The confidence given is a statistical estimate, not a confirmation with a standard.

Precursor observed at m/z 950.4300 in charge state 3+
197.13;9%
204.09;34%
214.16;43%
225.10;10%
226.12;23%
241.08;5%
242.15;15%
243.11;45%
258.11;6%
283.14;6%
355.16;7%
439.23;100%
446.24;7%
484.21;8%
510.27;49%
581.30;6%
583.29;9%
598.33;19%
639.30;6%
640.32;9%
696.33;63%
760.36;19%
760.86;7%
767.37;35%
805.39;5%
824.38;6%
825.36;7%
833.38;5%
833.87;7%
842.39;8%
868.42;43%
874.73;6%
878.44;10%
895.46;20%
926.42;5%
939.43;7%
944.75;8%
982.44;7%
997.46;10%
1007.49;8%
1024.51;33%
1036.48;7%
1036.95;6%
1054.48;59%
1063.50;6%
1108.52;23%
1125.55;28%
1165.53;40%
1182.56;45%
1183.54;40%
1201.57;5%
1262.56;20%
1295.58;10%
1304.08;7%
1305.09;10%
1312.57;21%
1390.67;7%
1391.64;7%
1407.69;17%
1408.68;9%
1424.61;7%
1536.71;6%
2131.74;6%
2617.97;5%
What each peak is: {"243.11": "y2 +SH", "439.23": "y4 +PV", "510.27": "y5 +A", "639.30": "y6 +E", "696.33": "y7 +G", "767.37": "y8 +A", "868.42": "y9 +T", "997.46": "y10 +E", "1054.48": "y11 +G", "1312.57": "y13 +EE", "833.87": "y16++ +PQE", "1304.08": "y25++", "242.15": "b2 +QI", "598.33": "b5 +AER", "895.46": "b8 +PAE", "1024.51": "b9 +E", "1125.55": "b10 +T", "1182.56": "b11 +G", "640.32": "b12++ +P", "1407.69": "b13 +Q", "833.38": "b15++ +EE", "926.42": "b17++ +EG", "225.10": "y2-H2O", "1036.48": "y11-H2O", "825.36": "y16-NH3++", "1295.58": "y25-NH3++", "581.30": "b5-NH3", "878.44": "b8-NH3", "1007.49": "b9-NH3", "1108.52": "b10-NH3", "583.29": "b11-NH3++", "1390.67": "b13-NH3", "760.36": "b14-NH3++", "824.38": "b15-H2O++", "982.44": "b18-NH3++", "214.16": "a2", "197.13": "PV internal", "226.12": "PQ internal", "258.11": "QE internal", "283.14": "GPQ internal", "355.16": "PQE internal", "484.21": "PQEE internal"}
Peptide matches: {"QIAERPAEETGPQEEEGETAGEAPVSH at M+1": "very likely, 90%"}
Elemental formula: C117H182N34O49
Calculated monoisotopic mass: 2847.2795 Da
Explained intensity: 77%
Cleavages seen: 19 of 26
Stretches of unproven order: Q1-I2, A3-R5, P6-E8, P24-V25, S26-H27

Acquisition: The specimen is from Homo sapiens. The sample: material: saphenous vein tissue; clinical group: varicose vein; extract: 4 M guanidine hydrochloride extract. How were the ions fragmented? By HCD.